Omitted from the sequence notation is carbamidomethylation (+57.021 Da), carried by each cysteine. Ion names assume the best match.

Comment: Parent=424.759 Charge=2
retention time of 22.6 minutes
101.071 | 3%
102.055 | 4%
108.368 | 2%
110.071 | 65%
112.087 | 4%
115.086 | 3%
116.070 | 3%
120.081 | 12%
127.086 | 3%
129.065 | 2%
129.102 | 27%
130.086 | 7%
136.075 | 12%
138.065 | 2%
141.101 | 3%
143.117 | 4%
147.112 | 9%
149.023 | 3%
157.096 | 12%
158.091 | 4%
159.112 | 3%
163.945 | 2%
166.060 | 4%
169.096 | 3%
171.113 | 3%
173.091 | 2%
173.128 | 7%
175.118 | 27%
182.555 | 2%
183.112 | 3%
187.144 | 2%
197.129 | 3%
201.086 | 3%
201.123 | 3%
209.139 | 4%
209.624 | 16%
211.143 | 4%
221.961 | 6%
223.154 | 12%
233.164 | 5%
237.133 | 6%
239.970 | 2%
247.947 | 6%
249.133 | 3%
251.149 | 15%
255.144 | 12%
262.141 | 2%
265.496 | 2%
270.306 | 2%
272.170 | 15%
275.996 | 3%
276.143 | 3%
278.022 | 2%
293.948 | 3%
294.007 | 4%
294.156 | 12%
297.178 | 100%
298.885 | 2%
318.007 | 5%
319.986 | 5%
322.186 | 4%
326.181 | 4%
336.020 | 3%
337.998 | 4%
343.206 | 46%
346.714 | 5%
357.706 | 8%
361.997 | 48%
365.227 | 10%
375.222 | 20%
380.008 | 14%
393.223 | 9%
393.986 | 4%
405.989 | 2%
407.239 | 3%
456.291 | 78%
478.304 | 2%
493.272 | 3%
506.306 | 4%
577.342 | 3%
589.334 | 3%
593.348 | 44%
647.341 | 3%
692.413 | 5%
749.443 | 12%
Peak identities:
immonium H	110.07
immonium R-NH3	112.09
a2	129.10
internal AP-CO	141.10
b2	157.10
y1-NH3	158.09
internal AP	169.10
y1	175.12
internal VH-CO	209.14
internal HL-CO	223.15
internal VH	237.13
internal HL	251.15
y2-NH3	255.14
y2	272.17
internal GVH	294.16
y5(2+)	297.18
internal HLA	322.19
y3-NH3	326.18
y3	343.21
y6(2+)	346.71
a4	365.23
y7(2+)	375.22
b4	393.22
internal GVHL	407.24
y4	456.29
b5	506.31
b6	577.34
y5	593.35
y6	692.41
y7	749.44
Best candidate: VGVHLAPR
Probability: 99%
Close rivals: nothing close
Monoisotopic mass: 847.5028 Da | Explained intensity: 67% | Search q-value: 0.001 | Measured neutral mass: 847.503 Da

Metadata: Protein cleavage by trypsin. Measured on Q Exactive HF-X.